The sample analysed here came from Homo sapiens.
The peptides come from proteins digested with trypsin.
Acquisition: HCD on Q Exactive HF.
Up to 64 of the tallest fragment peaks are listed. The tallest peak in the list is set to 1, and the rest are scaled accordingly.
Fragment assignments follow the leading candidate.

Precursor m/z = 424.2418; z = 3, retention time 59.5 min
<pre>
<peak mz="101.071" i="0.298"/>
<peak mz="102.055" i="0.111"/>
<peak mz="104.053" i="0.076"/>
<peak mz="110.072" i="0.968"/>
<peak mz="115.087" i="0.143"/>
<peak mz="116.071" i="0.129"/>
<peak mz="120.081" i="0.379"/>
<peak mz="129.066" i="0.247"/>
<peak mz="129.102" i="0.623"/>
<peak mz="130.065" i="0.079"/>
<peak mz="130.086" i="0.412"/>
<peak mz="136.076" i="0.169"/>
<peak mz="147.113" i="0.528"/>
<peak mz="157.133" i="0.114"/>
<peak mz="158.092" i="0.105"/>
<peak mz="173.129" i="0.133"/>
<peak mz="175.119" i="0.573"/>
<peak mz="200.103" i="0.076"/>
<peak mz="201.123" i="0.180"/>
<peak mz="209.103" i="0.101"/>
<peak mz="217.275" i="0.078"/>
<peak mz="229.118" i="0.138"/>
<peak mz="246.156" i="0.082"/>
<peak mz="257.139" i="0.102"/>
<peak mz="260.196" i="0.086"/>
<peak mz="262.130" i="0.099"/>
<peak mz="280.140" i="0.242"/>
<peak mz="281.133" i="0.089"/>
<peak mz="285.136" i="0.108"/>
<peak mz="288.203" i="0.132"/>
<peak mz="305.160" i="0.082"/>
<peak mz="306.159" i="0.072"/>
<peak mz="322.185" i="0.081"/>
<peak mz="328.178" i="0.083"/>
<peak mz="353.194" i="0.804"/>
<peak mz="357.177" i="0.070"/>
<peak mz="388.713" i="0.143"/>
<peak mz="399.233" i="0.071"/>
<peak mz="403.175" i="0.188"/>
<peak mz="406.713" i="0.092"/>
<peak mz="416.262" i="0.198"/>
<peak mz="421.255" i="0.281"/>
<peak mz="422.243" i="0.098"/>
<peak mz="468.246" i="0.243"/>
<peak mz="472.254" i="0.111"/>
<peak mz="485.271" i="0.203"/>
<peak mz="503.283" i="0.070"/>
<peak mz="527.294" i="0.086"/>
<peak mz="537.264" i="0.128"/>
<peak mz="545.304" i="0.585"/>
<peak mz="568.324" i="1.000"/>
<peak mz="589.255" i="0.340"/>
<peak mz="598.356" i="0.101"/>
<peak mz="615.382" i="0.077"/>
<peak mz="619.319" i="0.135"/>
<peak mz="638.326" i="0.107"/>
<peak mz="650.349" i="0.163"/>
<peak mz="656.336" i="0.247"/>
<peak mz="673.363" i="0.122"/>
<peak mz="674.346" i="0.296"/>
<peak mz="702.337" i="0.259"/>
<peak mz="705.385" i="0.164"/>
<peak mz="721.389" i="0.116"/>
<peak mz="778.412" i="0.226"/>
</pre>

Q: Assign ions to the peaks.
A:
  175.119 y(1)
  288.203 y(2)
  416.262 y(3)
  545.304 y(4)
  673.363 y(5)
  485.271 b(4)
  598.356 b(5)
  158.092 y(1)-NH3
  399.233 y(3)-NH3
  527.294 y(4)-H2O
  656.336 y(5)-NH3
  328.178 y(5)-H2O(2+)
  468.246 b(4)-NH3
  357.177 int IEN
  101.071 imm Q
  102.055 imm E

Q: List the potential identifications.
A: {"KIENLQEQLR": 0.99}
Apparently also in the isolation window: AAHFVFR, charge 2, m/z 424.23; its peaks: b(3) 280.140, y(2) 322.185, y(3) 421.255, y(4) 568.324, y(5) 705.385